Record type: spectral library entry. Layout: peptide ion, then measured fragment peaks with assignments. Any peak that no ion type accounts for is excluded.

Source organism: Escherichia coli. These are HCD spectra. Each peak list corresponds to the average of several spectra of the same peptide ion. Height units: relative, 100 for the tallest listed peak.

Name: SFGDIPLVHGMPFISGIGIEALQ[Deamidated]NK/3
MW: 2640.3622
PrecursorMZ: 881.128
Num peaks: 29
207.113 100 a2
217.134 9 PF-CO internal
235.108 36 b2
245.128 15 PF internal
261.156 20 y2
292.129 14 b3
320.124 10 FGD internal
371.197 6 GIEA internal
372.188 10 y3-H2O
389.143 7 b4-H2O
390.198 8 y3
407.156 41 b4
492.246 16 a5
502.229 6 b5-H2O
503.285 8 y4
520.240 14 b5
574.319 14 y5
703.364 19 y6
816.453 9 y7
873.469 50 y8
986.558 8 y9
1043.575 18 y10
1061.574 21 y20 2+
1130.608 37 y11
1154.568 19 b11
1243.694 7 y12
1398.687 12 b13
1487.815 19 y14
1675.887 7 y16
Confidence in the match: highly likely, 95%

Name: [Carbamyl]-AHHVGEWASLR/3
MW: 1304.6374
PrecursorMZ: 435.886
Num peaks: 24
102.055 10 imm(E)
110.071 31 imm(H)
158.092 9 y1-NH3
159.091 100 imm(W)
175.119 36 y1
209.139 6 HV-CO internal
237.134 9 HV internal
252.109 31 b2
271.176 7 y2-NH3
273.132 10 b5 2+
275.125 9 HH internal
288.203 11 y2
308.166 18 y5-NH3 2+
337.653 8 b6 2+
361.173 13 a3
375.235 63 y3
389.167 44 b3
423.198 9 HVGE internal
446.272 98 y4
488.236 15 b4
545.256 12 b5
632.353 35 y5
674.300 22 b6
818.414 13 y7
Confidence in the match: almost certain, 99%

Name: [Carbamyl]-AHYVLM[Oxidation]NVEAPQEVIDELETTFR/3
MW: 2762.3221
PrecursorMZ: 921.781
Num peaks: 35
120.081 12 imm(F)
175.119 17 y1
198.124 12 PQ-CO internal
226.118 74 PQ internal
252.109 22 b2
258.108 10 QE internal
322.187 14 y2
355.161 100 PQE internal
387.684 18 b6 2+
415.172 37 b3
423.236 15 y3
426.192 9 EAPQ internal
444.706 10 b7 2+
454.229 31 PQEV internal
494.240 14 b8 2+
514.241 49 b4
524.283 37 y4
525.280 10 y4 M+1
627.325 36 b5
653.326 34 y5
766.409 31 y6
771.360 12 b13 2+
774.360 30 b6
780.386 10 y13-NH3 2+
788.895 20 y13 2+
888.402 34 b7
895.452 38 y7
987.470 29 b8
1010.477 75 y8
1116.514 41 b9
1123.562 80 y9
1187.552 57 b10
1222.630 31 y10
1351.675 25 y11
1576.788 17 y13
Confidence in the match: almost certain, 99%

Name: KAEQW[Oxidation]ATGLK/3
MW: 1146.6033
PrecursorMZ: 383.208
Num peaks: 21
84.045 39 imm(E-H2O)
84.081 100 imm(K-NH3)
86.097 82 imm(L/I)
101.071 11 imm(Q)
102.055 12 imm(E)
129.102 75 y1-H2O
130.086 31 y1-NH3
147.113 52 y1
159.092 12 imm(W)
183.113 13 b2-NH3
200.139 12 b2
201.123 8 y4-NH3 2+
260.197 13 y2
311.171 10 b3-H2O
317.218 20 y3
329.182 9 b3
418.266 38 y4
440.213 13 b4-NH3
457.239 10 b4
471.293 10 y5-H2O
489.303 31 y5
Confidence in the match: almost certain, 99%